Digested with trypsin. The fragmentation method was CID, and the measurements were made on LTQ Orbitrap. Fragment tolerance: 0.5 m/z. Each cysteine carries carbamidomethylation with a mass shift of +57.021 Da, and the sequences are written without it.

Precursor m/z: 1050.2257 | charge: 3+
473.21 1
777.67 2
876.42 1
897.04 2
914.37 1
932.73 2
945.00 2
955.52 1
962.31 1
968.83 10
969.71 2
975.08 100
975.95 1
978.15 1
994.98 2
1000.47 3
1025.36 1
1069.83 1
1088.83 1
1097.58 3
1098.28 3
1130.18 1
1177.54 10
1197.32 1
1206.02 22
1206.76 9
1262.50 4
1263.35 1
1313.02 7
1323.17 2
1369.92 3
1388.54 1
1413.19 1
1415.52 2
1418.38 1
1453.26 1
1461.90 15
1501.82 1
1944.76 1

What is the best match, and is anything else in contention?
#1 LLPSLTLGCGSWAGNAISHNVGIDELVNIK | 0.99

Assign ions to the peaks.
ion	m/z
y28^3	975.08
y23^2	1206.02
y28^2	1461.90
b19^2 or y28-H2O^3	968.83
y22^2	1177.54
y25^2	1313.02
y24^2	1262.50
y9	1000.47
y26^2	1369.92
y21^2	1097.58